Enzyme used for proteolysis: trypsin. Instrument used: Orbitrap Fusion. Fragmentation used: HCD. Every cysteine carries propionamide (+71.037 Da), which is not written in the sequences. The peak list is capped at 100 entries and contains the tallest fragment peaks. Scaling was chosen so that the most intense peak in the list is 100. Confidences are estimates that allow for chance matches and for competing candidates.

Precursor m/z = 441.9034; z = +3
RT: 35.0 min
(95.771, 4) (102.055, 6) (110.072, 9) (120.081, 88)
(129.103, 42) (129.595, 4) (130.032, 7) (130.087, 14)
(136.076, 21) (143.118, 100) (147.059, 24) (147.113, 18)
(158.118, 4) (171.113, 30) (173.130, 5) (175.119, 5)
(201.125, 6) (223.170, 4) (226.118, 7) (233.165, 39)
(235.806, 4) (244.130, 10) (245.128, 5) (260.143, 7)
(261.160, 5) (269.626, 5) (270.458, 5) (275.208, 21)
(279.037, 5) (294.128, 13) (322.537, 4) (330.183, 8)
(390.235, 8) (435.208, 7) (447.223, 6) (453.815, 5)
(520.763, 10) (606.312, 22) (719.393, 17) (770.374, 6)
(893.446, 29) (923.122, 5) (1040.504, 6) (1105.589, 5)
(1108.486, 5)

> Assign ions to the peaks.
147.113 y1 +K, 275.208 y2 +K, 390.235 y3 +D, 260.143 y4++ +E, 606.312 y5 +S, 719.393 y6 +L, 893.446 y7 +C, 447.223 y7++, 1040.504 y8 +F, 520.763 y8++, 171.113 b2 +AV, 129.103 y1-H2O, 130.087 y1-NH3, 129.595 y2-NH3++, 143.118 a2, 173.130 int LS-CO, 201.125 int LS, 233.165 int LF-CO, 244.130 int DK, 261.160 int LF, 435.208 int LFC, 102.055 imm(E), 120.081 imm(F)

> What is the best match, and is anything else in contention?
AVLFCLSEDKK (prob. 90%)

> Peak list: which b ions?
b2.

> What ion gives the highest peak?
m/z 143.118 is assigned as a2, that is, the first 2 residues (AV), charge 1+, minus CO.

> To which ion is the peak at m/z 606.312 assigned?
m/z 606.312 is y5: the last 5 residues (SEDKK), charge 1+.